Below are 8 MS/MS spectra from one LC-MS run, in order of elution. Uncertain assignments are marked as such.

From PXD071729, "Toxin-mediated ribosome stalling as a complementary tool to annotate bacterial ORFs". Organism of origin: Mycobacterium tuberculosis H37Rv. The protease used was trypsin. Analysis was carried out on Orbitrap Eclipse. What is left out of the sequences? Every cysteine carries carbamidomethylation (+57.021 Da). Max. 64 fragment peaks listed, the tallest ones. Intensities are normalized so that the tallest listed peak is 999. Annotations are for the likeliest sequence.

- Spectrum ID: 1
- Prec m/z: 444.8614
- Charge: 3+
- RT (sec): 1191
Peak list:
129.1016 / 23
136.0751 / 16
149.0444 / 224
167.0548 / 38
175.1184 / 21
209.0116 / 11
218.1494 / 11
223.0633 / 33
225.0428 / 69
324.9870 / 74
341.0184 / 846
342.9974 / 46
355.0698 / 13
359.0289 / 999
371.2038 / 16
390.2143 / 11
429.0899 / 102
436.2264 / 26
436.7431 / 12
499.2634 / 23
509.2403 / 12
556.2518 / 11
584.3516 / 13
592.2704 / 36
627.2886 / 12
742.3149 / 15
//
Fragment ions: none made
Leading candidate: unassigned
Neutral mass: 1331.562 Da

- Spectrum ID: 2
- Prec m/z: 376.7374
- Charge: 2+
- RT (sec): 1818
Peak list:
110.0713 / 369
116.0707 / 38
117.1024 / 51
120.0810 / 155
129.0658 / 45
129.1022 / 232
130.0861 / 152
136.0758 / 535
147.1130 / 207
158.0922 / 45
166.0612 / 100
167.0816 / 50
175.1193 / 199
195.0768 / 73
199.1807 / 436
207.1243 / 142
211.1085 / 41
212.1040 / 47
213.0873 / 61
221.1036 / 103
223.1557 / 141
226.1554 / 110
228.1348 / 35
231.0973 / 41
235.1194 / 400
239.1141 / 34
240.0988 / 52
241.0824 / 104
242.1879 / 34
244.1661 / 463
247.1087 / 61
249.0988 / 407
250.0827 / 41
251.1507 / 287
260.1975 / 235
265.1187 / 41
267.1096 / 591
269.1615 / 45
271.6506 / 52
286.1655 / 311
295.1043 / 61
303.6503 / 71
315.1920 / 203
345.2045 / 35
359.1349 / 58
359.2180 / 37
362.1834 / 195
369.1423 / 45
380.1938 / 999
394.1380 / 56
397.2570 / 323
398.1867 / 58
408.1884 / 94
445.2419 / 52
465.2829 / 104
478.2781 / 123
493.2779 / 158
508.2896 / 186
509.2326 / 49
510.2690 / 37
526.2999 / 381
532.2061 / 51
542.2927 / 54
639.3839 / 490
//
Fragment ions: none made
Leading candidate: not identified
Neutral mass: 751.460 Da

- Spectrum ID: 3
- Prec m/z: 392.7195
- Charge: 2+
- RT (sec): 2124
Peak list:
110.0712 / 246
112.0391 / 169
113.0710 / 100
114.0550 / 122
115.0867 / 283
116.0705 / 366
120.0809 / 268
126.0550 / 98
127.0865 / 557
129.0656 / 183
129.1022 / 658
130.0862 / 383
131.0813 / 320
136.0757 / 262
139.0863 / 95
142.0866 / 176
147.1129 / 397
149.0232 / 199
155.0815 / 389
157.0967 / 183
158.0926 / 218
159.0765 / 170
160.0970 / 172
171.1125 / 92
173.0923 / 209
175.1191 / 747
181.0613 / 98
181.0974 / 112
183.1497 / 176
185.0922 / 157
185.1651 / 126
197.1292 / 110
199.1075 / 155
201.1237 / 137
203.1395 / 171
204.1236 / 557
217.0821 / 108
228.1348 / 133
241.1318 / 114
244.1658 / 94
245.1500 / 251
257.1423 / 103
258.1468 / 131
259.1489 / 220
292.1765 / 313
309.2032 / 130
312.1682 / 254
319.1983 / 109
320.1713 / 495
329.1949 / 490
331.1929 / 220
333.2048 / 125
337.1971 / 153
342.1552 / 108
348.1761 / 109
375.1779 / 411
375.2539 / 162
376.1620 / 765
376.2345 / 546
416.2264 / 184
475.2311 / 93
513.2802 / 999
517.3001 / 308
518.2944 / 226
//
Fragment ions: 175.1191 (y1 +R), 329.1949 (y3 +PG), 416.2264 (y4 +S), 513.2802 (y5 +P), 257.1423 (y5++), 159.0765 (b2 +SA), 158.0926 (y1-NH3), 312.1682 (y3-NH3), 131.0813 (a2), 244.1658 (a3)
Leading candidate: SALPSPGR
Confidence in the match: leaning, 70%
Neutral mass: 783.424 Da

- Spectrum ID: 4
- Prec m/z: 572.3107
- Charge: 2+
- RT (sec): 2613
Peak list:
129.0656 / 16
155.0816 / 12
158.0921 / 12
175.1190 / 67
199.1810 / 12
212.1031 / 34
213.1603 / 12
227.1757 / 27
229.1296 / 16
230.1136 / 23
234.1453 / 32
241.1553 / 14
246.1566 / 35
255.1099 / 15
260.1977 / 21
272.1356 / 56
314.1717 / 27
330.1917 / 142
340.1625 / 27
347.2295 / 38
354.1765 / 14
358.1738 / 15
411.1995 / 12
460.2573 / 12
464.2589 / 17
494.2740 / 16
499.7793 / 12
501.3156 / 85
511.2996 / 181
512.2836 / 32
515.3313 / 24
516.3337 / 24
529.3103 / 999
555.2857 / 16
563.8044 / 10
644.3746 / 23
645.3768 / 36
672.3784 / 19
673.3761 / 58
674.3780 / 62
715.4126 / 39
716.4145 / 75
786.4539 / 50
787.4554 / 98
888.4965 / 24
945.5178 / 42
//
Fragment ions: none made
Leading candidate: not identified
Neutral mass: 1142.607 Da

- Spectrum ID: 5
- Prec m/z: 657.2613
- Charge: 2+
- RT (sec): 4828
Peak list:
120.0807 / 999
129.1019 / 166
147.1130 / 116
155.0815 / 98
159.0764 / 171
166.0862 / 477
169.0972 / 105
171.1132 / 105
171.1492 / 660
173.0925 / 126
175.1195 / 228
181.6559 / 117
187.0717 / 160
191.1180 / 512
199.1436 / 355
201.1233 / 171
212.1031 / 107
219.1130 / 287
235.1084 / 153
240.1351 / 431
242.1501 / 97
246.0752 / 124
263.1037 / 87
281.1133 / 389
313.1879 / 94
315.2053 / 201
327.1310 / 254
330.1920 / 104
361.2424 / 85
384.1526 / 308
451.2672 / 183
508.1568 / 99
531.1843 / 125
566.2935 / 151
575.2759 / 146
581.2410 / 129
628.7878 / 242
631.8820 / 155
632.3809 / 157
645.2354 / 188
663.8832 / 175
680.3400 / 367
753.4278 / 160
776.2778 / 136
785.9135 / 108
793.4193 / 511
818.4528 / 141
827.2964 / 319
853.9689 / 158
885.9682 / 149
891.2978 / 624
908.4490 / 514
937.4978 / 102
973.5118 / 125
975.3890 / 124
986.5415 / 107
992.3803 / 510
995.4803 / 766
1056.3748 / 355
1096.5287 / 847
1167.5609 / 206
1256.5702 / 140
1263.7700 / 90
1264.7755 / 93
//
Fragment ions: none made
Leading candidate: not identified
Neutral mass: 1312.508 Da
Several fragments fit a peptide of similar m/z: FATSDLNDLYR (2+, m/z 657.82): 175.1195 (y1), 219.1130 (b2), 451.2672 (y3), 566.2935 (y4), 680.3400 (y5), 793.4193 (y6), 908.4490 (y7), 995.4803 (y8), 1096.5287 (y9), 1167.5609 (y10)

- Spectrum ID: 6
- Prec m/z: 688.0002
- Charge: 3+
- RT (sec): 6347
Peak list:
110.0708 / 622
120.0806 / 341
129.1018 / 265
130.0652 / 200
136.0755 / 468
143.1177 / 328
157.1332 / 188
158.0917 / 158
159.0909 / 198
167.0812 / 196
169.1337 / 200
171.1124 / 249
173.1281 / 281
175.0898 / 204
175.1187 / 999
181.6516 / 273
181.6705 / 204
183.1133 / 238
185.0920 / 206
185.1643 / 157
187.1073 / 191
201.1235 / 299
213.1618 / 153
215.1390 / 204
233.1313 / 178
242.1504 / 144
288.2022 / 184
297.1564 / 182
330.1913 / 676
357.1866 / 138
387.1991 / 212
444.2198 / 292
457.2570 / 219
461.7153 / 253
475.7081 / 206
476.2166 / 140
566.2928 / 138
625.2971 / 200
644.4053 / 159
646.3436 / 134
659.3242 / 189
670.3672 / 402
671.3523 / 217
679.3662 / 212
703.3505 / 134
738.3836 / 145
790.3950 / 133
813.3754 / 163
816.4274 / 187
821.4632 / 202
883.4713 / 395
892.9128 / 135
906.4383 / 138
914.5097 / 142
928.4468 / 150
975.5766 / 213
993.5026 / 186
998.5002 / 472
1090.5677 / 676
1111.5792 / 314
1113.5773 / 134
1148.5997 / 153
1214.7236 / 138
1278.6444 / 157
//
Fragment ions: none made
Leading candidate: none found
Neutral mass: 2060.979 Da

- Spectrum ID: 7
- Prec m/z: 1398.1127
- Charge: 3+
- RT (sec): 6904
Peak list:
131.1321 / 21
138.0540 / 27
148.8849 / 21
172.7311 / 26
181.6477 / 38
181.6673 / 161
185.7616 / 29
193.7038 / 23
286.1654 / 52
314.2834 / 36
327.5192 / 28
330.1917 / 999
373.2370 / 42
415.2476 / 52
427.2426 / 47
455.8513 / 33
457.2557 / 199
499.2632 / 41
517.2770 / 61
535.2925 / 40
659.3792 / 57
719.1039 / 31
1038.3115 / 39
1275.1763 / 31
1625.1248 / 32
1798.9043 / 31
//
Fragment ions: none made
Leading candidate: no reliable match
Neutral mass: 4191.316 Da

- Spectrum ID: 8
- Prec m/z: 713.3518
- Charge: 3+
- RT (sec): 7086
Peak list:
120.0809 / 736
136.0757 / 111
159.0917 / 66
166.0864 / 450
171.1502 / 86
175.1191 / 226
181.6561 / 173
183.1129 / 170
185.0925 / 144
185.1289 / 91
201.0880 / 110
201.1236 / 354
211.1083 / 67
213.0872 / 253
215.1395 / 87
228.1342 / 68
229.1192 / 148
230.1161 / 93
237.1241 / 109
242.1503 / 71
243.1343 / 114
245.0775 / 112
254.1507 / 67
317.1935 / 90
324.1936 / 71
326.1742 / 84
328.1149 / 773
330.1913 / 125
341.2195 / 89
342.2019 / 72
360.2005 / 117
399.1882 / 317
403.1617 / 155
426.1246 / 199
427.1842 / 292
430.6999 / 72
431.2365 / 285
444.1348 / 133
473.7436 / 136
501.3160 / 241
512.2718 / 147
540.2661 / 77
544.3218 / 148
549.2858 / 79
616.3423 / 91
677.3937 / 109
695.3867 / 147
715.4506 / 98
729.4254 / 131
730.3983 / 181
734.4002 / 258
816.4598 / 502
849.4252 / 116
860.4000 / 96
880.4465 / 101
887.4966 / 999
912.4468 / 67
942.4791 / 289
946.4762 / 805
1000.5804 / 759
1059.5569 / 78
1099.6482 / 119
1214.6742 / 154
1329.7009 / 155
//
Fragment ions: none made
Leading candidate: no peptide assigned
Neutral mass: 2137.034 Da